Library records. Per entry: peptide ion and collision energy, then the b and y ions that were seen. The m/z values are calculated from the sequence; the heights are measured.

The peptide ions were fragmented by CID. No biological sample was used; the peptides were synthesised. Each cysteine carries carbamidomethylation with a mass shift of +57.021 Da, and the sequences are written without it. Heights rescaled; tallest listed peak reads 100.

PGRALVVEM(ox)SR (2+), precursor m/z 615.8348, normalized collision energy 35
175.119 4 y1
248.156 2 b5++
262.151 8 y2
297.690 2 b6++
311.183 19 b3
319.152 1 y5++
347.224 2 b7++
382.220 7 b4
409.186 27 y3
425.229 5 y7++
485.263 100 b9++
495.304 8 b5
528.779 5 b10++
538.229 12 y4
538.798 13 y9++
567.308 10 y10++
594.372 24 b6
637.297 9 y5
693.441 24 b7
736.366 14 y6
822.483 64 b8
849.450 13 y7
920.487 29 y8
969.519 25 b9
1056.551 9 b10
1076.588 1 y9
1133.609 1 y10

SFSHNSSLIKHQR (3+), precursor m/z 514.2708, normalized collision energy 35
152.092 1 y2++
175.119 11 y1
220.622 8 y3++
230.103 1 b4++
235.108 9 b2
284.669 3 y4++
287.124 2 b5++
303.178 13 y2
322.140 4 b3
341.211 20 y5++
374.156 10 b7++
430.698 37 b8++
440.236 39 y3
441.269 16 y7++
459.199 14 b4
484.785 15 y8++
541.807 19 y9++
551.288 3 b10++
568.331 15 y4
573.242 5 b5
610.336 17 y10++
619.817 5 b11++
653.852 100 y11++
660.274 9 b6
681.415 11 y5
683.847 19 b12++
727.387 4 y12++
747.306 1 b7
794.500 2 y6
860.390 9 b8
881.532 5 y7
968.564 1 y8
973.474 4 b9
1082.607 1 y9
1101.569 1 b10

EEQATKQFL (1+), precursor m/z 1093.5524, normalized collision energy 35
387.151 7 b3
407.229 6 y3
458.188 6 b4
535.324 34 y4
559.236 52 b5
636.372 28 y5
687.331 33 b6
707.409 23 y6
815.389 100 b7
835.467 11 y7
962.458 100 b8
964.510 11 y8

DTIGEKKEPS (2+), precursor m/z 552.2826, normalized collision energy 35
203.103 3 y2
217.082 4 b2
294.671 1 y5++
330.166 7 b3
332.145 1 y3
359.193 1 y6++
387.187 8 b4
444.245 5 y8++
451.235 6 b8++
460.240 3 y4
494.769 100 y9++
499.761 57 b9++
516.230 3 b5
588.335 1 y5
644.325 5 b6
717.378 4 y6
772.420 1 b7
774.399 18 y7
887.483 1 y8
901.463 2 b8
988.531 1 y9
998.515 3 b9

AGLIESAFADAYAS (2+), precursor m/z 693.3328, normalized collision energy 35
242.150 7 b3
340.150 12 y3
355.234 18 b4
411.187 13 y4
484.277 29 b5
526.214 42 y5
571.309 32 b6
597.251 69 y6
642.346 100 b7
744.320 74 y7
789.414 67 b8
815.357 19 y8
860.451 58 b9
902.389 36 y9
975.478 35 b10
1031.432 27 y10
1046.515 55 b11
1144.516 6 y11
1209.579 73 b12
1257.600 1 y12
1280.616 8 b13

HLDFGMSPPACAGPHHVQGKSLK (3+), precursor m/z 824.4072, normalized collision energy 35
238.166 1 y4++
251.150 11 b2
257.126 1 b4++
260.197 1 y2
347.229 4 y3
351.157 1 b6++
366.177 5 b3
380.240 1 y7++
443.200 1 b8++
475.324 1 y4
513.246 6 b4
517.299 2 y9++
527.245 3 b10++
532.345 3 y5
570.267 4 b5
594.336 4 y11++
607.260 2 b11++
660.404 8 y6
671.289 2 b13++
701.308 18 b6
709.870 7 y13++
745.388 4 y14++
759.472 8 y7
788.340 25 b7
788.345 25 b15++
793.915 15 y15++
842.441 38 y16++
856.875 2 b16++
885.957 33 y17++
896.531 9 y8
906.409 5 b17++
951.477 7 y18++
970.438 5 b18++
979.988 23 y19++
982.445 2 b9
1033.590 2 y9
1053.482 43 b10
1053.522 43 y20++
1062.996 9 b20++
1106.512 2 b21++
1111.036 100 y21++
1130.643 2 y10
1163.054 3 b22++
1167.578 13 y22++
1187.664 1 y11
1213.513 1 b11
1258.702 1 y12
1284.550 1 b12
1341.571 1 b13
1418.732 2 y13
1438.624 1 b14
1575.683 1 b15
1586.822 1 y15
1683.875 1 y16
1901.947 1 y18

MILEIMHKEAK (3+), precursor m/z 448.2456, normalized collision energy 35
147.113 1 y1
174.100 1 y3++
218.150 4 y2
245.132 8 b2
306.677 2 y5++
347.193 1 y3
358.216 2 b3
372.197 2 y6++
428.739 16 y7++
434.725 1 b7++
475.287 1 y4
487.258 1 b4
493.260 3 y8++
498.772 1 b8++
549.802 100 y9++
563.293 5 b9++
600.343 1 b5
606.344 34 y10++
612.346 2 y5
731.383 1 b6
743.387 1 y6
856.471 1 y7
868.442 1 b7
985.514 1 y8
996.537 1 b8

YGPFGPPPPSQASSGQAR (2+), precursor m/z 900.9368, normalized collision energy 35
318.145 1 b3
374.215 1 y3
431.236 2 y4
446.218 1 y9++
465.213 2 b4
518.268 3 y5
522.235 11 b5
543.270 23 y11++
591.797 14 y12++
605.300 6 y6
619.287 13 b6
640.323 100 y13++
668.834 14 y14++
676.337 7 y7
716.340 7 b7
742.368 1 y15++
790.894 44 y16++
804.396 4 y8
813.393 3 b8
819.405 7 y17++
891.428 15 y9
910.446 1 b9
988.481 8 y10
997.478 1 b10
1085.533 25 y11
1125.536 4 b11
1182.586 41 y12
1196.573 3 b12
1279.639 54 y13
1283.605 2 b13
1336.660 18 y14
1370.638 1 b14
1427.659 1 b15
1483.729 2 y15
1555.718 1 b16
1580.782 1 y16
1626.755 2 b17
1637.803 1 y17

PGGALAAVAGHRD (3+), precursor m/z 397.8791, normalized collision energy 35
134.045 1 y1
155.081 3 b2
212.103 2 b3
214.106 10 y3++
242.617 13 y4++
278.135 40 y5++
283.140 6 b4
290.146 6 y2
327.670 30 y6++
363.188 12 y7++
427.205 17 y3
451.746 5 b11++
455.249 6 y9++
467.261 23 b6
484.226 92 y4
490.767 3 y10++
519.278 30 y11++
529.796 2 b12++
538.298 100 b7
547.789 49 y12++
555.263 89 y5
637.367 34 b8
654.332 12 y6
708.404 1 b9
725.369 3 y7
765.425 1 b10
796.406 1 y8
909.490 1 y9

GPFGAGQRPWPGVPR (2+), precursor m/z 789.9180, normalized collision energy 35
272.172 20 y2
302.150 2 b3
359.171 2 b4
371.240 7 y3
386.198 2 b8++
404.727 1 y7++
428.262 5 y4
430.208 5 b5
434.725 3 b9++
482.777 3 y8++
487.230 2 b6
525.314 43 y5
527.765 2 b10++
546.807 4 y9++
575.317 9 y10++
576.291 6 b11++
610.836 5 y11++
615.289 4 b7
639.347 19 y12++
654.336 14 b13++
702.862 4 b14++
711.394 8 y6
712.881 12 y13++
761.407 10 y14++
771.390 57 b8
808.446 100 y7
868.442 3 b9
964.548 4 y8
1054.522 29 b10
1092.606 2 y9
1149.628 2 y10
1151.574 3 b11
1208.596 9 b12
1220.665 1 y11
1277.686 1 y12
1307.664 54 b13
1404.717 8 b14
1424.755 4 y13

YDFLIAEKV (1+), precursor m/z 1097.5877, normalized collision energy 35
375.224 7 y3
426.166 32 b3
446.261 39 y4
539.250 44 b4
559.345 23 y5
652.334 42 b5
672.429 9 y6
723.371 46 b6
819.497 100 y7
852.414 94 b7
934.524 3 y8
980.509 21 b8